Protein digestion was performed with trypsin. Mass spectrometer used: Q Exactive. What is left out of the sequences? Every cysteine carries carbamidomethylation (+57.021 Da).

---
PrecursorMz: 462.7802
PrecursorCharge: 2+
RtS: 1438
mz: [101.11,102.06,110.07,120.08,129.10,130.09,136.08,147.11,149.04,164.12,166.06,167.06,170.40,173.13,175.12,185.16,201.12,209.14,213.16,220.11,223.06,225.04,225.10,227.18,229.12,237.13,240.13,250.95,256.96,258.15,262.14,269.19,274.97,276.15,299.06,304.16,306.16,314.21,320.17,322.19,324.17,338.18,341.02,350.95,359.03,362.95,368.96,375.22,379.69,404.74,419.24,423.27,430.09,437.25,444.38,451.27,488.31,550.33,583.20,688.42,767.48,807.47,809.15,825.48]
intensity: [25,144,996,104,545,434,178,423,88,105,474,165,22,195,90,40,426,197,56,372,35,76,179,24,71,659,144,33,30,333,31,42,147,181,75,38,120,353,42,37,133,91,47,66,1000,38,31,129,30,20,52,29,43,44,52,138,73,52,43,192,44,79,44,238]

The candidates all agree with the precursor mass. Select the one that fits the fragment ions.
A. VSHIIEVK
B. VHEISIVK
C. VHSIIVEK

Candidate C, VHSIIVEK. b and y ions that find a matching peak: 7 for A, 5 for B and 10 for C.

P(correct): 99%
Explained peaks: 147.11 = y1; 276.15 = y2; 375.22 = y3; 488.31 = y4; 688.42 = y6; 825.48 = y7; 237.13 = b2; 324.17 = b3; 437.25 = b4; 550.33 = b5; 129.10 = y1-H2O; 130.09 = y1-NH3; 258.15 = y2-H2O; 807.47 = y7-H2O; 306.16 = b3-H2O; 419.24 = b4-H2O; 209.14 = a2; 173.13 = SI-CO internal; 185.16 = IV-CO internal; 201.12 = SI internal; 213.16 = IV internal; 225.10 = HS internal; 227.18 = II internal; 229.12 = VE internal; 314.21 = SII internal; 320.17 = HSI-H2O internal; 338.18 = HSI internal; 451.27 = HSII internal; 101.11 = immonium K; 102.06 = immonium E; 110.07 = immonium H